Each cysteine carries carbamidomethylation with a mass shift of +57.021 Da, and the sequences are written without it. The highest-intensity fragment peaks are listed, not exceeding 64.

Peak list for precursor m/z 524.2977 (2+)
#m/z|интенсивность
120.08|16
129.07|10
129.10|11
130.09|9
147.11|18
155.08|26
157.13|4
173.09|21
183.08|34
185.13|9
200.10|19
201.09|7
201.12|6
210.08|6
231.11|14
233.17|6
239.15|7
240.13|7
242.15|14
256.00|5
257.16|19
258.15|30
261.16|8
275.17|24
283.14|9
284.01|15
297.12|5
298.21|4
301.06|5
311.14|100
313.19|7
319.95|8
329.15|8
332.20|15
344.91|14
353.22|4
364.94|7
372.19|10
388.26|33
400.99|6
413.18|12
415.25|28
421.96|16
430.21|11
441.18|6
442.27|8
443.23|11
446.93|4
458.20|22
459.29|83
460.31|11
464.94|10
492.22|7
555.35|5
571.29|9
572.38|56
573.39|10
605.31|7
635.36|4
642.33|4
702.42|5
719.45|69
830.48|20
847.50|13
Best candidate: EAQFLALQK
Estimated confidence: 99%
Modifications: none
Elemental formula: C48H78N12O14
Order not fixed by the main ion series: E1-A2
Peak labels: imm(F) (120.08), y(1)-H2O (129.10), y(1)-NH3 (130.09), y(1) (147.11), LA-CO internal (157.13), a(2) (173.09), b(2)-H2O (183.08), LA internal (185.13), AQ internal (200.10), b(2) (201.09), FL-CO internal (233.17), LQ internal (242.15), y(2)-H2O (257.16), y(2)-NH3 (258.15), FL internal (261.16), y(2) (275.17), LAL internal (298.21), b(3)-H2O (311.14), ALQ internal (313.19), b(3) (329.15), FLA internal (332.20), y(3) (388.26), y(4)-NH3 (442.27), b(4)-H2O (458.20), y(4) (459.29), y(5)-NH3 (555.35), b(5)-H2O (571.29), y(5) (572.38), b(6)-H2O (642.33), y(6)-NH3 (702.42), y(6) (719.45), y(7)-NH3 (830.48), y(7) (847.50)

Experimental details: organism=Homo sapiens. Fragmentation was done with HCD.